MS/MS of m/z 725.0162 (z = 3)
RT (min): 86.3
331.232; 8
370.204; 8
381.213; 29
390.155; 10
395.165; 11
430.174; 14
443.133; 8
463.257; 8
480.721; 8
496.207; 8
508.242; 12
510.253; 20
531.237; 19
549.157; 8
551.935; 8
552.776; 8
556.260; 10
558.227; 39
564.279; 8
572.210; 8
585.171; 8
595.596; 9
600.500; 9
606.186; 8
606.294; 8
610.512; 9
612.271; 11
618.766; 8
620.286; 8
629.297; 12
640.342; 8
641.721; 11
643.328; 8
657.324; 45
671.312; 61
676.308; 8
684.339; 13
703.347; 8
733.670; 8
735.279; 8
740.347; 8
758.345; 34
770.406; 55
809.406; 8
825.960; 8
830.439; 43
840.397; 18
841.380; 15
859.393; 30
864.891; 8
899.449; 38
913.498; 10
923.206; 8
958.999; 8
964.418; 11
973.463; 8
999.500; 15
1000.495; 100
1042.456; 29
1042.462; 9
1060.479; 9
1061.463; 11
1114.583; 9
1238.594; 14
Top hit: YHEQLSTNSLTELFESFK - near certain, 99%
Chemical formula: C98H145N23O33
Monoisotopic mass: 2172.0375 Da
Error: -4.9 ppm
Explained intensity: 51%
Bonds covered: 11 of 17
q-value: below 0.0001
Measured neutral mass: 2172.027 Da
Fragment annotation: 1000.495 (y8) | 671.312 (b5) | 770.406 (y6) | 657.324 (y5) | 558.227 (b4) | 899.449 (y7) | 758.345 (b6) | 859.393 (b7) | 1042.456 (b9-18) | 381.213 (y3) | 510.253 (y4) | 841.380 (b7-18) | 430.174 (b3) | 395.165 (internal HEQ)

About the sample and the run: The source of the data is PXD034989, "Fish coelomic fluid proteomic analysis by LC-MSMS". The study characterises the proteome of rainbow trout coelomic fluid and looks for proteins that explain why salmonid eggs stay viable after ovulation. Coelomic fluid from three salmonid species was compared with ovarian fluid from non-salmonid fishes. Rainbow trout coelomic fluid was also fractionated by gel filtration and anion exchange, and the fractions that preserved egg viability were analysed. Enzyme used for proteolysis: trypsin. Instrument for these spectra: timsTOF Pro.